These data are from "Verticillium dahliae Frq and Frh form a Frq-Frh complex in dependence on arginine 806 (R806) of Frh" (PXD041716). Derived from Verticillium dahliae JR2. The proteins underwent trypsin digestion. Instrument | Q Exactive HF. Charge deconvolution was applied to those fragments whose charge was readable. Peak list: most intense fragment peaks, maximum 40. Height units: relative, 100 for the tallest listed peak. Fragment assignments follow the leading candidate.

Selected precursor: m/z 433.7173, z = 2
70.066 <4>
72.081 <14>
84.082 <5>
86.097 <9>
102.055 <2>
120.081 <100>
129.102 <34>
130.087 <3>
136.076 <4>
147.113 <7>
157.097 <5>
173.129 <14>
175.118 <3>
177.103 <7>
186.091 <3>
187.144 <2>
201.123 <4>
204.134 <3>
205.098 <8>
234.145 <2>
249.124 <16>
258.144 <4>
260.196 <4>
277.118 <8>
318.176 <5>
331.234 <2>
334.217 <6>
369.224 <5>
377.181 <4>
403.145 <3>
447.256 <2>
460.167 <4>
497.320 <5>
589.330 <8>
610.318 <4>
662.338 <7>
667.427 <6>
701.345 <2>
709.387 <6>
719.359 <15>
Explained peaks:
147.113	y1
260.196	y2
331.234	y3
662.338	y6
719.359	y7
205.098	b2
129.102	y1-H2O
130.087	y1-NH3
701.345	y7-H2O
177.103	a2
403.145	int SDEA
84.082	Imm-K-NH3
86.097	Imm-L/I
102.055	Imm-E
120.081	Imm-F
Best match: FGSDEAIK
Match confidence: 0.99
Also possible: nothing close
Mods: none; Chemical formula: C38H59N9O14; Explained intensity: 59%; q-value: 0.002; Order not shown by the fragments: S3-E5